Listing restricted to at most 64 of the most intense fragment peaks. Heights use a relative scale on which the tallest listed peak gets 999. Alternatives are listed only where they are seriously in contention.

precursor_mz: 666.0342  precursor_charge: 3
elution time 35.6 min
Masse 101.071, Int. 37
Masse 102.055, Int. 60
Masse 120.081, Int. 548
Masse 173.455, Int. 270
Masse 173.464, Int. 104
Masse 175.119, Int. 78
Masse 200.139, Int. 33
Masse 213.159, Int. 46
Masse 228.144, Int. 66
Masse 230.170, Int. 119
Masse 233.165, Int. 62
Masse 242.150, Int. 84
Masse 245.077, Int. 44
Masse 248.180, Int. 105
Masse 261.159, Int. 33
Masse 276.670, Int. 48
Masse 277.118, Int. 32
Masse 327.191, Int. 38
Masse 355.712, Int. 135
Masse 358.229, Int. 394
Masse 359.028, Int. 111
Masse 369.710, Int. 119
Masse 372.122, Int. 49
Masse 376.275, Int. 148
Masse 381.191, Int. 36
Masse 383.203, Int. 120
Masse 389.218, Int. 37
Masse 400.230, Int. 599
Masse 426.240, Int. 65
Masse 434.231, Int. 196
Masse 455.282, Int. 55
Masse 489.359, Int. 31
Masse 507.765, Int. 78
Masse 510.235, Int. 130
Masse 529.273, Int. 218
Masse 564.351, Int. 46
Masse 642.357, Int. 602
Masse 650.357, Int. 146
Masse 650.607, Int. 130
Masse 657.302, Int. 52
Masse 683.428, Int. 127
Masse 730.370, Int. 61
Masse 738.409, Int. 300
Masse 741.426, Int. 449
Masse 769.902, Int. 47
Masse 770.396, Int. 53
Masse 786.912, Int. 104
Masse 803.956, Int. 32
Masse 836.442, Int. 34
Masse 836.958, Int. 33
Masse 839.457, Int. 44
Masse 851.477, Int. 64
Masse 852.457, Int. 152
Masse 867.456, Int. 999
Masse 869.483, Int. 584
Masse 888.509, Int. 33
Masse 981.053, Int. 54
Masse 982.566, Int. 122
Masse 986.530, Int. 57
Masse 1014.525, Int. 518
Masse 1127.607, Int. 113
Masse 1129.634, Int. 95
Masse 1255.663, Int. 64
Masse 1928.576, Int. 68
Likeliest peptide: [+229.1629]-QPPWEFLQVLEPGAR, 99%
Formula: C91[13C]4H143N22[15N]O24 | Precursor error: +1.3 ppm | Cleavages seen: 11 of 14 | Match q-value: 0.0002 | Protein: Sperm-associated antigen 8 (SPAG8, Q99932) | Protein's organism: Homo sapiens | Measured neutral mass: 1995.081 Da | Order not fixed by the main ion series: P3-W4, P12-A14
Ion assignments: y1 +R at 175.12 | y4 +PGA at 400.23 | y5 +E at 529.27 | y6 +L at 642.36 | y7 +V at 741.43 | y8 +Q at 869.48 | y9 +L at 982.57 | y10 +F at 1129.63 | b1 +[+229.1629]-Q at 358.23 | b2 +P at 455.28 | b4 +PW at 738.41 | b5 +E at 867.46 | b6 +F at 1014.53 | b7 +L at 1127.61 | b8 +Q at 1255.66 | y2-H2O at 228.14 | y4-NH3 at 383.20 | y8-H2O at 851.48 | y8-NH3 at 852.46 | y8-H2O++ at 426.24 | a5 at 839.46 | a6 at 986.53 | internal-VL at 213.16 | internal-FL-CO at 233.17 | internal-LQ at 242.15 | internal-FL at 261.16 | internal-EF at 277.12 | internal-PPW at 381.19 | internal-FLQ at 389.22 | internal-PPWE at 510.24 | internal-PPWEF at 657.30 | Imm-Q at 101.07 | Imm-E at 102.06 | Imm-F at 120.08 | intact tag at 230.17

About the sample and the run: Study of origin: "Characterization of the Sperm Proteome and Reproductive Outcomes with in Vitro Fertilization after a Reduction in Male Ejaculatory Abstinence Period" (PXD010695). The sample was taken from Homo sapiens. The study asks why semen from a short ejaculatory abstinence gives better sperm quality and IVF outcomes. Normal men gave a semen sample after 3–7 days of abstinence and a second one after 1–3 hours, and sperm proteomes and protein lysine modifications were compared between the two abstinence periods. Sample details: material: sperm from semen; clinical group: normal. Enzyme: trypsin. Acquisition details: instrument Orbitrap Fusion, fragmentation HCD.